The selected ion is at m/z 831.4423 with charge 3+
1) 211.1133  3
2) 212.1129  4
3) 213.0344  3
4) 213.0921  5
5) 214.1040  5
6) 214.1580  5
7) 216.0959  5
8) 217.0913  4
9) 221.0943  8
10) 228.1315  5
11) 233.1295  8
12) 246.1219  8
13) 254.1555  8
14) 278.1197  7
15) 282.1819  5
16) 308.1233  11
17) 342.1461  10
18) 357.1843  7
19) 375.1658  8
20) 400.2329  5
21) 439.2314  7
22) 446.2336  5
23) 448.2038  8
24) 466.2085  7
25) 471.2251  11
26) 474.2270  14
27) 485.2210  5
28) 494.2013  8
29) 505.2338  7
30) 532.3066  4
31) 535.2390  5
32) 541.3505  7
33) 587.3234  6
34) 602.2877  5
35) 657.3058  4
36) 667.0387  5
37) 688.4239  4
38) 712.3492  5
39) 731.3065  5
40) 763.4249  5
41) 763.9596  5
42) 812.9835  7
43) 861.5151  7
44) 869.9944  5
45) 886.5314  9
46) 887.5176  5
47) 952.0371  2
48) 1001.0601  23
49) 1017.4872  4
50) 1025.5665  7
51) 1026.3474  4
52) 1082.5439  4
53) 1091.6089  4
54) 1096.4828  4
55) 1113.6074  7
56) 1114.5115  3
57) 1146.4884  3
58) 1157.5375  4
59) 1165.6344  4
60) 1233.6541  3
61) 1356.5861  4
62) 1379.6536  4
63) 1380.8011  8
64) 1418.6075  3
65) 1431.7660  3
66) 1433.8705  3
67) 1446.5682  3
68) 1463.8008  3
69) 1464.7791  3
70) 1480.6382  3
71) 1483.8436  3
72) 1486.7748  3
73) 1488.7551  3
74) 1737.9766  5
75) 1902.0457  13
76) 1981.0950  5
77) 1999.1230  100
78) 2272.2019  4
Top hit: YGSWPYNVQELLRPTFPGVIR (high)
PTMs: none; Precursor error: +1.5 ppm; Neutral mass: 2491.305 Da; Order not shown by the fragments: Y1-G2, V8-R13, P14-T15, P17-R21
Interpreted peaks:
* 221.0943 = b2
* 308.1233 = b3
* 375.1658 = internal PYN
* 466.2085 = a4
* 471.2251 = internal NVQE
* 494.2013 = b4
* 541.3505 = y5
* 688.4239 = y6
* 812.9835 = y14++
* 869.9944 = y15++
* 886.5314 = y8
* 1380.8011 = y12-NH3
* 1902.0457 = y16
* 1981.0950 = y17-H2O
* 1999.1230 = y17
* 2272.2019 = y19

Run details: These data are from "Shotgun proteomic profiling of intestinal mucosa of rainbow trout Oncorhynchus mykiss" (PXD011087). organism=Oncorhynchus mykiss. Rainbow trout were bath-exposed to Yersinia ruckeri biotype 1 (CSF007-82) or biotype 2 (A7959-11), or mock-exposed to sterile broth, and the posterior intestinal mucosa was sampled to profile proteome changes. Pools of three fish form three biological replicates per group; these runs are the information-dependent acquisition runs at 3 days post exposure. Conditions of this sample: material: posterior intestinal mucosa; treatment: Yersinia ruckeri biotype 2 (A7959-11) bath exposure; time: 3 days post exposure; extract: FASP tryptic digest. The proteins had been digested by trypsin. Spectrometer: TripleTOF 5600.